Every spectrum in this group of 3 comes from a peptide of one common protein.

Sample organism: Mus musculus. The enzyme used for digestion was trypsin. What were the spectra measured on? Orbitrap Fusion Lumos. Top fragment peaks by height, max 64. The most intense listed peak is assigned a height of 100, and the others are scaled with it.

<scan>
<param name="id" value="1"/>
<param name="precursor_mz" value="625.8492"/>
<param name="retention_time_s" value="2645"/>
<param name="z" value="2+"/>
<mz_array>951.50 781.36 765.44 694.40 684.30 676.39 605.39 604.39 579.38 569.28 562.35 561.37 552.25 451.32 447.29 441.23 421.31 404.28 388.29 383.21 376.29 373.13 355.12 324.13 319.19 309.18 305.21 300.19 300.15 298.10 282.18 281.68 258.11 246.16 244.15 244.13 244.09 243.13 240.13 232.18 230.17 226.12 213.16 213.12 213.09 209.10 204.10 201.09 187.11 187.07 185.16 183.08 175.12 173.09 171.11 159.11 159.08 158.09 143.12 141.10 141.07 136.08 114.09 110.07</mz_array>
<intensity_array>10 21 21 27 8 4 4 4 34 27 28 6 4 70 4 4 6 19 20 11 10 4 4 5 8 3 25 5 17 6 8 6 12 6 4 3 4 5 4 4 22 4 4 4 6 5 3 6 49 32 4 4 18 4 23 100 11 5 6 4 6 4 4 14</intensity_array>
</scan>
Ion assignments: 451.32 -> y1 | 579.38 -> y2 | 694.40 -> y3 | 765.44 -> y4 | 951.50 -> y6 | 187.11 -> b2 | 300.19 -> b3 | 561.37 -> y2-18 | 562.35 -> y2-17 | 676.39 -> y3-18 | 282.18 -> b3-18 | 159.11 -> a2 | 143.12 -> internal-LG-28 | 159.08 -> internal-GE-28 | 171.11 -> internal-LG | 173.09 -> internal-EA-28 | 183.08 -> internal-EA-18 | 185.16 -> internal-VL-28 | 187.07 -> internal-GE | 201.09 -> internal-EA | 213.16 -> internal-VL | 244.09 -> internal-DQ | 258.11 -> internal-GEA | 300.15 -> internal-LGE | 373.13 -> internal-GEAD | 305.21 -> intact tag
Leading candidate: SVLGEADQK(+304.21)
Confidence: 0.99

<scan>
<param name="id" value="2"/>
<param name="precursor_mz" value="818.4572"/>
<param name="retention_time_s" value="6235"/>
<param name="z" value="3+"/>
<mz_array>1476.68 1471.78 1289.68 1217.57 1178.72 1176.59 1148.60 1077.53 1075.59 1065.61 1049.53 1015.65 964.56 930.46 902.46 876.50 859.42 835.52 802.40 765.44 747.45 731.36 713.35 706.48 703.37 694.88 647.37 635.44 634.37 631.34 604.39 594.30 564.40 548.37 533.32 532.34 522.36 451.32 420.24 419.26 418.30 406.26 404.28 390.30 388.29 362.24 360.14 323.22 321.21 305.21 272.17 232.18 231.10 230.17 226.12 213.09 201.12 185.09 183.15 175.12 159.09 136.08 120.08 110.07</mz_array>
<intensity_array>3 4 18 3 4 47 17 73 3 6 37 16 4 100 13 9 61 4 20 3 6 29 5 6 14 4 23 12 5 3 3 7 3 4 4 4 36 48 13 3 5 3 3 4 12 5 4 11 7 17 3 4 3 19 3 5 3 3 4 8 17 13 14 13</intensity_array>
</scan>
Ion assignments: 451.32 -> y1 | 522.36 -> y2 | 635.44 -> y3 | 706.48 -> y4 | 835.52 -> y5 | 964.56 -> y6 | 1065.61 -> y7 | 420.24 -> b1 | 594.30 -> b3 | 731.36 -> b4 | 802.40 -> b5 | 859.42 -> b6 | 930.46 -> b7 | 1077.53 -> b8 | 1176.59 -> b9 | 1289.68 -> b10 | 694.88 -> b11(2+) | 713.35 -> b4-18 | 1471.78 -> b12-18 | 703.37 -> a4 | 902.46 -> a7 | 1049.53 -> a8 | 1148.60 -> a9 | 201.12 -> internal-VT | 213.09 -> internal-TE-18 | 231.10 -> internal-TE | 360.14 -> internal-TEE | 110.07 -> H immonium | 120.08 -> F immonium | 305.21 -> intact tag
Leading candidate: (+304.21)-N(+0.98)SSHAGAFVIVTEEAIAK(+304.21)
Confidence: 0.98

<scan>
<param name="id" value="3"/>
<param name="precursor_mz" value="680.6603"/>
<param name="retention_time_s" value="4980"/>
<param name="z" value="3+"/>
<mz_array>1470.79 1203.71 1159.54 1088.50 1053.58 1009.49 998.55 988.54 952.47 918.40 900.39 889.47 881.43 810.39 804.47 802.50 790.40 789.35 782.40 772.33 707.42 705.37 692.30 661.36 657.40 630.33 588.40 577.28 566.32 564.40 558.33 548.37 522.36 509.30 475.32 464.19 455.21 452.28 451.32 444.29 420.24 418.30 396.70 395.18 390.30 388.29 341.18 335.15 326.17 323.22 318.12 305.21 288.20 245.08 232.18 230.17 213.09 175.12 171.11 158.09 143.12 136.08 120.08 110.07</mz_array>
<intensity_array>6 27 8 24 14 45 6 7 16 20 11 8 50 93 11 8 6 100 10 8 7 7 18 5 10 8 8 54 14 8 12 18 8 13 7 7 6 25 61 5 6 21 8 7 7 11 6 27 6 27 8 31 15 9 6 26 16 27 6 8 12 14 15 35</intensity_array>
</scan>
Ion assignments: 175.12 -> y1 | 335.15 -> y2 | 464.19 -> y3 | 577.28 -> y4 | 692.30 -> y5 | 789.35 -> y6 | 395.18 -> y6(2+) | 918.40 -> y7 | 1088.50 -> y9 | 1159.54 -> y10 | 452.28 -> b1 | 509.30 -> b2 | 566.32 -> b3 | 810.39 -> b5 | 881.43 -> b6 | 952.47 -> b7 | 1009.49 -> b8 | 158.09 -> y1-17 | 318.12 -> y2-17 | 772.33 -> y6-17 | 900.39 -> y7-18 | 782.40 -> a5 | 143.12 -> internal-GL-28 | 171.11 -> internal-GL | 213.09 -> internal-PD | 245.08 -> internal-DE | 326.17 -> internal-PDL | 455.21 -> internal-LEPD | 120.08 -> F immonium | 305.21 -> intact tag
Leading candidate: (+304.21)-FGGDEAAGLEPDLEC(+57.02)R
Confidence: 0.99

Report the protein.
Alanine--tRNA ligase, cytoplasmic (Aars1, Q8BGQ7).

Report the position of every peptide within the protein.
FGGDEAAGLEPDLECR (138-153), SVLGEADQK (617-625), NSSHAGAFVIVTEEAIAK (730-747).

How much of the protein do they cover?
Coverage by residue: 43 of 968 (4%).